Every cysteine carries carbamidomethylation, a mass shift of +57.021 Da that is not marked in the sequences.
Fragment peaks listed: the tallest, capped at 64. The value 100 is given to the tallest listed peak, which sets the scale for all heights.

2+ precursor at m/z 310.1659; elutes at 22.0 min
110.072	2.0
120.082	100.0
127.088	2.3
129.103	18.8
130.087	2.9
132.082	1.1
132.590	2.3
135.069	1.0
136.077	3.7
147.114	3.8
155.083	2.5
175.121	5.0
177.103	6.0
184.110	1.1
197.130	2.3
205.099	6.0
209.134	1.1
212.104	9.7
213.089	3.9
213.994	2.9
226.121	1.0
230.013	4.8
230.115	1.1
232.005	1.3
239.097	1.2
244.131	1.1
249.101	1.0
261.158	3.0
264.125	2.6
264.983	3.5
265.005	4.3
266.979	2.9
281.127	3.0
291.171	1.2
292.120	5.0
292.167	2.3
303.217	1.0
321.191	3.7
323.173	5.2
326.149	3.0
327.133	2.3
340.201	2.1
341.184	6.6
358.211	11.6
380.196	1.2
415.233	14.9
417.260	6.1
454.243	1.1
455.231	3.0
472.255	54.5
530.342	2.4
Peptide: FGGPNK (99%)
Monoisotopic mass: 618.3126 Da; Precursor mass error: +7.6 ppm; Share of listed intensity explained: 75%; From protein: CXXC-type zinc finger protein 1 (CXXC1, Q9P0U4); Location: 193-198; Organism: Homo sapiens; Precursor neutral mass: 618.317 Da; Order not fixed by the main ion series: none
Matched peaks: 147.114 -> y(1), 261.158 -> y(2), 358.211 -> y(3), 415.233 -> y(4), 472.255 -> y(5), 205.099 -> b(2), 129.103 -> y(1)-18, 130.087 -> y(1)-17, 244.131 -> y(2)-17, 340.201 -> y(3)-18, 341.184 -> y(3)-17, 455.231 -> y(5)-17, 177.103 -> a(2), 127.088 -> internal GP-28, 155.083 -> internal GP, 184.110 -> internal PN-28, 212.104 -> internal PN, 326.149 -> internal GGPN, 120.082 -> imm. F

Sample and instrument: In terms of species, the sample is from Homo sapiens. Digested with trypsin. These are HCD spectra.